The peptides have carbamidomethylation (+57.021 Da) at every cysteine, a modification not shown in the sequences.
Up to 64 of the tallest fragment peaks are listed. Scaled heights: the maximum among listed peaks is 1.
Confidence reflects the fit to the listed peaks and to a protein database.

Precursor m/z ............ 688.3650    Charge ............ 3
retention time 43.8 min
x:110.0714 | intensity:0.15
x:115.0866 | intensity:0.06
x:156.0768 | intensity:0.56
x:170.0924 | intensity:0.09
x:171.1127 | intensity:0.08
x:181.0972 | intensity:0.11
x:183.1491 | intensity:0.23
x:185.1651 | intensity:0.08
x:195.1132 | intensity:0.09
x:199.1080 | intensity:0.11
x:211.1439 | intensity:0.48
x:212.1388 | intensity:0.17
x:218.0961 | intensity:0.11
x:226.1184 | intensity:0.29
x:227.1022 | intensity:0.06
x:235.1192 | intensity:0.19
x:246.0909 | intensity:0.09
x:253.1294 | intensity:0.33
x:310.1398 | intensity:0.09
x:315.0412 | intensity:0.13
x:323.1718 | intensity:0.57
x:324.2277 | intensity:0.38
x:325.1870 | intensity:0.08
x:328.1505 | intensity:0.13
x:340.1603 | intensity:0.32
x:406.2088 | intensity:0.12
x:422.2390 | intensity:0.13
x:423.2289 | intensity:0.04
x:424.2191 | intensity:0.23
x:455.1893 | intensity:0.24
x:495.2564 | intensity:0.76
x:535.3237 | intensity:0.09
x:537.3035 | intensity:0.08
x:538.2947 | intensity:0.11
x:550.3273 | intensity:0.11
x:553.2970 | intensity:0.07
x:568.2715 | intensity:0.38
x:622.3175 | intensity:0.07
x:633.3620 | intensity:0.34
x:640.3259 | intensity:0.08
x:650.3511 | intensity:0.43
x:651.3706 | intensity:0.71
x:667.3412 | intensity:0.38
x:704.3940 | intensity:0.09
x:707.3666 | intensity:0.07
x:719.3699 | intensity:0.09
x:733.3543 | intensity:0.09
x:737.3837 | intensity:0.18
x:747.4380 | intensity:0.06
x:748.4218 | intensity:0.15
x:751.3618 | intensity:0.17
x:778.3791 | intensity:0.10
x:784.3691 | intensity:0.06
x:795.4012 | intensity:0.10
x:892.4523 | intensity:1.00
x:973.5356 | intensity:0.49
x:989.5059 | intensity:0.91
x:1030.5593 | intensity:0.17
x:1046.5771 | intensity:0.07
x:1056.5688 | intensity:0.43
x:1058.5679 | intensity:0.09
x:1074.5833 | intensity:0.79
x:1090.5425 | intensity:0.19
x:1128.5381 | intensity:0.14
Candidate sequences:
* IPIPETPPQTPPQVLDSPH, 99%
Elemental formula: C94H147N23O29 | Monoisotopic mass: 2062.0735 Da | Mass error: -0.2 ppm | Intensity explained: 82% | Source protein: Connector enhancer of kinase suppressor of ras 1 (CNKSR1, Q969H4) | Species: Homo sapiens | Measured neutral mass: 2062.073 Da | Stretches of unproven order: I1-P2, P4-E5, P8-Q9
Peak annotations:
x:110.0714 | intensity:0.15 | ann:imm(H)
x:115.0866 | intensity:0.06 | ann:?
x:156.0768 | intensity:0.56 | ann:y1
x:170.0924 | intensity:0.09 | ann:?
x:171.1127 | intensity:0.08 | ann:int. TP-CO
x:181.0972 | intensity:0.11 | ann:int. TP-H2O
x:183.1491 | intensity:0.23 | ann:a2
x:185.1651 | intensity:0.08 | ann:?
x:195.1132 | intensity:0.09 | ann:int. PP
x:199.1080 | intensity:0.11 | ann:int. TP
x:211.1439 | intensity:0.48 | ann:b2
x:212.1388 | intensity:0.17 | ann:?
x:218.0961 | intensity:0.11 | ann:?
x:226.1184 | intensity:0.29 | ann:int. PQ
x:227.1022 | intensity:0.06 | ann:int. PE
x:235.1192 | intensity:0.19 | ann:y2-H2O
x:246.0909 | intensity:0.09 | ann:?
x:253.1294 | intensity:0.33 | ann:y2
x:310.1398 | intensity:0.09 | ann:int. PET-H2O
x:315.0412 | intensity:0.13 | ann:?
x:323.1718 | intensity:0.57 | ann:int. PPQ
x:324.2277 | intensity:0.38 | ann:b3
x:325.1870 | intensity:0.08 | ann:int. PQV
x:328.1505 | intensity:0.13 | ann:int. PET
x:340.1603 | intensity:0.32 | ann:y3
x:406.2088 | intensity:0.12 | ann:?
x:422.2390 | intensity:0.13 | ann:int. PPQV
x:423.2289 | intensity:0.04 | ann:?
x:424.2191 | intensity:0.23 | ann:int. TPPQ
x:455.1893 | intensity:0.24 | ann:y4
x:495.2564 | intensity:0.76 | ann:y9++
x:535.3237 | intensity:0.09 | ann:int. PPQVL
x:537.3035 | intensity:0.08 | ann:?
x:538.2947 | intensity:0.11 | ann:?
x:550.3273 | intensity:0.11 | ann:b5
x:553.2970 | intensity:0.07 | ann:int. PQVLD
x:568.2715 | intensity:0.38 | ann:y5
x:622.3175 | intensity:0.07 | ann:?
x:633.3620 | intensity:0.34 | ann:b6-H2O
x:640.3259 | intensity:0.08 | ann:int. PQVLDS
x:650.3511 | intensity:0.43 | ann:int. PPQVLD
x:651.3706 | intensity:0.71 | ann:b6
x:667.3412 | intensity:0.38 | ann:y6
x:704.3940 | intensity:0.09 | ann:?
x:707.3666 | intensity:0.07 | ann:?
x:719.3699 | intensity:0.09 | ann:?
x:733.3543 | intensity:0.09 | ann:?
x:737.3837 | intensity:0.18 | ann:?
x:747.4380 | intensity:0.06 | ann:?
x:748.4218 | intensity:0.15 | ann:b7
x:751.3618 | intensity:0.17 | ann:?
x:778.3791 | intensity:0.10 | ann:y7-NH3
x:784.3691 | intensity:0.06 | ann:?
x:795.4012 | intensity:0.10 | ann:y7
x:892.4523 | intensity:1.00 | ann:y8
x:973.5356 | intensity:0.49 | ann:b9
x:989.5059 | intensity:0.91 | ann:y9
x:1030.5593 | intensity:0.17 | ann:?
x:1046.5771 | intensity:0.07 | ann:?
x:1056.5688 | intensity:0.43 | ann:b10-H2O
x:1058.5679 | intensity:0.09 | ann:?
x:1074.5833 | intensity:0.79 | ann:b10
x:1090.5425 | intensity:0.19 | ann:?
x:1128.5381 | intensity:0.14 | ann:?

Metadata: The specimen is from Homo sapiens. Fragmentation method: HCD.